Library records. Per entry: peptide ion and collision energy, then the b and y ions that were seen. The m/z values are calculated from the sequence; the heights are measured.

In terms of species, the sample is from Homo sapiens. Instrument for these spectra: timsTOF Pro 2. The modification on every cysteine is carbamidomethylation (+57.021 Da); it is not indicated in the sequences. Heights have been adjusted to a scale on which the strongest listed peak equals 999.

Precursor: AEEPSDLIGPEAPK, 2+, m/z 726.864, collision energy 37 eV
598.320 351 y6
629.241 999 b6
711.404 680 y7
939.515 593 y9
1009.484 494 b10
1123.599 241 y11

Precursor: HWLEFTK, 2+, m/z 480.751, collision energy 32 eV
248.160 200 y2
324.146 842 b2
395.229 860 y3
437.230 374 b3
524.271 643 y4
566.272 981 b4
637.356 999 y5
713.341 773 b5
814.388 495 b6
823.435 521 y6

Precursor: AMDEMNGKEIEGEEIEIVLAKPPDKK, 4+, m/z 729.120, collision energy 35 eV
584.340 451 y5
675.921 881 y12++
712.435 644 y6
783.472 730 y7
804.964 924 y14++
833.475 999 y15++
896.556 215 y8
995.625 226 y9
1006.397 666 b9
1108.709 193 y10
1119.481 215 b10
1237.751 838 y11

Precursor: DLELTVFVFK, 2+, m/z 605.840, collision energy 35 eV
229.118 999 b2
358.161 680 b3
471.245 437 b4
740.434 747 y6
853.518 546 y7
982.561 898 y8

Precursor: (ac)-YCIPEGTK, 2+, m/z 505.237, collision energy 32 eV
366.112 259 b2
434.225 509 y4
479.196 264 b3
531.277 999 y5
644.361 335 y6

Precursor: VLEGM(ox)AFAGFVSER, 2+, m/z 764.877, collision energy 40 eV
399.224 999 b4
490.262 230 y4
637.330 282 y5
694.352 320 y6
764.365 461 b7
765.389 615 y7
835.402 352 b8
912.457 282 y8
983.495 160 y9
1187.551 416 y11
1316.594 403 y12

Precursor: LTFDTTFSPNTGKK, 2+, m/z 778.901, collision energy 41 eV
275.208 166 y2
332.229 319 y3
362.207 316 b3
433.277 137 y4
477.234 160 b4
547.320 117 y5
578.282 199 b5
644.373 596 y6
679.330 81 b6
731.405 999 y7
826.398 228 b7
878.473 931 y8
913.430 172 b8
979.521 146 y9
1080.568 238 y10
1124.526 176 b10
1195.595 179 y11
1225.573 247 b11
1342.664 312 y12
1410.690 150 b13
1443.711 153 y13

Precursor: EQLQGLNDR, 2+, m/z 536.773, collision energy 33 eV
371.193 399 b3
404.189 259 y3
499.251 144 b4
517.273 325 y4
556.273 292 b5
574.294 999 y5
702.353 539 y6
783.400 127 b7
815.437 773 y7

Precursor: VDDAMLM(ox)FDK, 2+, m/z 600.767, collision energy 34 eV
215.103 753 b2
262.140 546 y2
330.130 519 b3
401.167 440 b4
409.208 793 y3
532.207 373 b5
556.244 266 y4
669.328 380 y5
800.368 653 y6
871.405 999 y7
986.432 320 y8
1101.459 127 y9

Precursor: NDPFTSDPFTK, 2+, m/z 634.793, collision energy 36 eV
230.077 284 b2
327.130 190 b3
492.282 332 y4
607.309 229 y5
694.341 999 y6
795.388 340 y7
942.457 608 y8
1021.426 182 b9
1039.510 158 y9
1154.536 154 y10